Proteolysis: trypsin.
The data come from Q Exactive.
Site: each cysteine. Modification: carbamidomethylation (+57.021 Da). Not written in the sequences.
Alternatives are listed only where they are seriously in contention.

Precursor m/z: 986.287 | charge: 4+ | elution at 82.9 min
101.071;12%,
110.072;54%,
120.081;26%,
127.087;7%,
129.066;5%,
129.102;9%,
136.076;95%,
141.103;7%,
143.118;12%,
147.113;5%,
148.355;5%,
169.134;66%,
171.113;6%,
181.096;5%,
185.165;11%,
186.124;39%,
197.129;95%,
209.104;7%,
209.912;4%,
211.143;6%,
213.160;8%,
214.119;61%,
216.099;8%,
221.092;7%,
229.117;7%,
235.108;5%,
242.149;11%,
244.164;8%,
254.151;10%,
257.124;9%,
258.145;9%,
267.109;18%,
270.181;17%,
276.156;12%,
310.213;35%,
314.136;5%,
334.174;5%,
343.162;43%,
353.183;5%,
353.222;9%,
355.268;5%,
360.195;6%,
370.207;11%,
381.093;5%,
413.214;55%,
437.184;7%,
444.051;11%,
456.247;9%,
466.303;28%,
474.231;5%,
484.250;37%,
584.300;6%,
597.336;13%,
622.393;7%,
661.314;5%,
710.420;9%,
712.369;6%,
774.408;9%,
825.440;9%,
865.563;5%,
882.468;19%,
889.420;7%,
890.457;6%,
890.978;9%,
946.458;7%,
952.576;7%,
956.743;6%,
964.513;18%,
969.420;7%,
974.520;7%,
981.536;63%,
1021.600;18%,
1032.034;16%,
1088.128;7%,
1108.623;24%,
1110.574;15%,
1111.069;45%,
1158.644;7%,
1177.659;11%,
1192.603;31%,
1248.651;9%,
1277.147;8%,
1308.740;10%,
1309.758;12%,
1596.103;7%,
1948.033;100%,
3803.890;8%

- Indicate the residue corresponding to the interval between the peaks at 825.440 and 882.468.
  The separation is 57.028, consistent with glycine (G) at residue mass 57.021.

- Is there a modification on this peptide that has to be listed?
  None to report.

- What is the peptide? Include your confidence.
  NVELQQLGVPVIVGIYGTNPAGGGYHSISPTILIAHEK
Chance of being right: 0.99
Not ruled out: nothing close

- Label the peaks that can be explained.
  y19 1948.033; VP internal 197.129; imm Y 136.076; VP-CO internal 169.134; b9 981.536; b2 214.119; y3 413.214; imm H 110.072; b3 343.162; a2 186.124; y4 484.250; PVI internal 310.213; PVIVG internal 466.303; y10 1108.623; b8 882.468; HE internal 267.109; b9-NH3 964.513; y9 1021.600; LGV internal 270.181; y22^2+ 1110.574; y5 597.336; imm Q 101.071; LG-CO internal 143.118; y2 276.156; LQ internal 242.149; VI-CO internal 185.165; b11 1177.659; LQQ internal 370.207; y12 1308.740; GVP internal 254.151; y24^2+ 1248.651; b7 825.440; y2-H2O 258.145; b4 456.247; y6 710.420; QQ internal 257.124; y1-H2O 129.102; VI internal 213.160; y25^2+ 1277.147; TN internal 216.099; VE internal 229.117; y19^2+ 974.520; AH internal 209.104; YG internal 221.092; b5 584.300; LG internal 171.113; b6 712.369; y1 147.113; GIY internal 334.174; AG internal 129.066

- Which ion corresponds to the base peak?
  The ion observed at m/z 1948.033 is y19. It represents the last 19 residues (PAGGGYHSISPTILIAHEK), charge 1+.

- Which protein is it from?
  Glutaconyl-CoA decarboxylase subunit alpha (HMPREF9195_01433, A0AA87TER5, Treponema medium), residues 173 to 210.

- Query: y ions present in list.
  y1, y2, y3, y4, y5, y6, y9, y10, y12, y19, y22, y24 and y25.

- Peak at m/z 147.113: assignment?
  m/z: 147.113 | Ion: y1 | Description: the last residue (K), charge 1+